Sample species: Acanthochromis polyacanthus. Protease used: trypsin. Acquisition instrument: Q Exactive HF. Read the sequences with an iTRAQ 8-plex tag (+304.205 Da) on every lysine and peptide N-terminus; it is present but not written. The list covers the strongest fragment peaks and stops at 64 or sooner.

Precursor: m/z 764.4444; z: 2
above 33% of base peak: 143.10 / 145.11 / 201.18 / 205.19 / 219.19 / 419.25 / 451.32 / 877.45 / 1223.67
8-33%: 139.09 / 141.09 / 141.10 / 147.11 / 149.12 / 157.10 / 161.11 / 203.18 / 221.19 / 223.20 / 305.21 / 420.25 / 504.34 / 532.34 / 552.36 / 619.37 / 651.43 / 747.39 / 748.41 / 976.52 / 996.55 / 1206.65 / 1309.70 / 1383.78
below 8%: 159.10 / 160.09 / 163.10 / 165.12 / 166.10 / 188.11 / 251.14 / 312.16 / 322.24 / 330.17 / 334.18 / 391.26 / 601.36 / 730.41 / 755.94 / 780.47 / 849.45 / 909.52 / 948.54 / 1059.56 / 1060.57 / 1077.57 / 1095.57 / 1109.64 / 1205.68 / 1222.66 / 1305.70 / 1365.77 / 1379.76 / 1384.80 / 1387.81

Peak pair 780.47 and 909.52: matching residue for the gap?
The gap equals 129.05 and corresponds to glutamate (E), which has a residue mass of 129.04.

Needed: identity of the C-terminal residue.
Lysine, written K.

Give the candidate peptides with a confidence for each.
NLSEEVTK - confident

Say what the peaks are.
419.25,b1
877.45,b5
451.32,y1
532.34,b2
552.36,y2
976.52,b6
305.21,intact tag
748.41,b4
504.34,a2
996.55,y6
619.37,b3
651.43,y3
1077.57,b7
1109.64,y7
780.47,y4
601.36,b3-H2O
909.52,y5
1059.56,b7-H2O
391.26,a1
730.41,b4-H2O
755.94,p-NH3^2

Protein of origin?
ATP synthase-coupling factor 6, mitochondrial (A0A3Q1G577), residues 72 to 79.

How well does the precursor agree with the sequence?
The theoretical value, m/z 764.4455, yields a relative error of -1.5 ppm.